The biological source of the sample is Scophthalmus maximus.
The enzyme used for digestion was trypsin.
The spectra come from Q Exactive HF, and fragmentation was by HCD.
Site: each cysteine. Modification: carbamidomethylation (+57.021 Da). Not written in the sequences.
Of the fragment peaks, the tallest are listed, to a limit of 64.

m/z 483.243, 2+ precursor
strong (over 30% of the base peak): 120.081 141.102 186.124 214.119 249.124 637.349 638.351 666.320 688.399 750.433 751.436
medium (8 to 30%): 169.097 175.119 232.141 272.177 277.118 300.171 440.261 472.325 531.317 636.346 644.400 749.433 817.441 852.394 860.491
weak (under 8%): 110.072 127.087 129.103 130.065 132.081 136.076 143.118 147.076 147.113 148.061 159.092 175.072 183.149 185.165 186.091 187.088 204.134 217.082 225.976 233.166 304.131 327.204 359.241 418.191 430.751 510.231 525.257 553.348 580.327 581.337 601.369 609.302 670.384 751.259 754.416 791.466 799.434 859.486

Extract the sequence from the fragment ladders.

Precursor at m/z 483.243 and 2+, hence neutral mass 964.471 Da.

The y series is read from the C-terminus and starts from water plus a proton (19.018):
y1 175.119: +156.101 = R
y2 232.141: +57.022 = G
y4 510.231: +278.090 = tentatively D + Y, or F + M, or M + M(+15.99), order unknown
y5 609.302: +99.071 = V
y6 666.320: +57.018 = G
y7 852.394: +186.074 = W
Gap between the last y ion and the whole peptide (MH+): 113.08 = L/I

So far the sequence reads LWGV[278.090 Da]GR, with masses in place of the unread parts. Read L as L or I.

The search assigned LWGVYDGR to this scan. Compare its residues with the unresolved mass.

Gap 278.090 -> YD (278.090)
Peptide mass: 964.477 Da (calculated).

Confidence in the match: 0.90
Labelled peaks: [(175.119, "y1"), (232.141, "y2"), (510.231, "y4"), (609.302, "y5"), (666.320, "y6"), (852.394, "y7"), (300.171, "b2"), (418.191, "y7-NH3++"), (272.177, "a2"), (136.076, "Y immonium"), (159.092, "W immonium")]
Another precursor seems to contribute: FESELAIR, charge 2, m/z 482.76; its peaks: b2 277.118, y3 359.241, y4 472.325, y5 601.369, y6 688.399, y7 817.441